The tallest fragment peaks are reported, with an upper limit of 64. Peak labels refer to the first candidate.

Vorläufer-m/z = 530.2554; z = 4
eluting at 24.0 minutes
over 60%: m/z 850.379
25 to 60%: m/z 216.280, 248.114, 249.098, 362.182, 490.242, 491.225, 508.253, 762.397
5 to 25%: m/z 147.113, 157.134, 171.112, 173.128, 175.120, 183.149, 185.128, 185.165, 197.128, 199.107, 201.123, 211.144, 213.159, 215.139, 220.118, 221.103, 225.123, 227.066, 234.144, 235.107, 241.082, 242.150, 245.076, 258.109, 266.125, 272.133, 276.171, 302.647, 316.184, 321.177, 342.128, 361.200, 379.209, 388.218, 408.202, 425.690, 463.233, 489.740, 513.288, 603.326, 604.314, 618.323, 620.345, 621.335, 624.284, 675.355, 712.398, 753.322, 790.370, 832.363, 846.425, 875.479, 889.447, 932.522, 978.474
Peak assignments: 147.11 y1; 234.14 y2; 321.18 y3; 624.28 y6; 753.32 y7; 850.38 y8; 425.69 y8++; 978.47 y9; 489.74 y9++; 266.13 b2; 379.21 b3; 508.25 b4; 621.34 b5; 832.36 y8-H2O; 248.11 b2-H2O; 249.10 b2-NH3; 361.20 b3-H2O; 362.18 b3-NH3; 490.24 b4-H2O; 491.23 b4-NH3; 603.33 b5-H2O; 604.31 b5-NH3; 227.07 ED-H2O internal; 242.15 LQ internal; 245.08 ED internal; 258.11 QE internal; 276.17 FK internal; 342.13 PED internal
What it could be:
* QHIELQEDFKPEDTSSSK	0.99
PTMs: none
Calculated monoisotopic mass: 2116.9913 Da
Intensity explained: 58%
Species: Echinococcus multilocularis
Residues the ladder does not order: Q1-H2, Q6-F9, D13-S15

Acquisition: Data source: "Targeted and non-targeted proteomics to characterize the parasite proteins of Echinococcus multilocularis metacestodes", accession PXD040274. The sample was sourced from Echinococcus multilocularis. Recorded for this sample: material: metacestode vesicle tissue; method: nanoLC C18, Q Exactive, data-dependent label-free. Cleaved with trypsin. How were the ions fragmented? By HCD.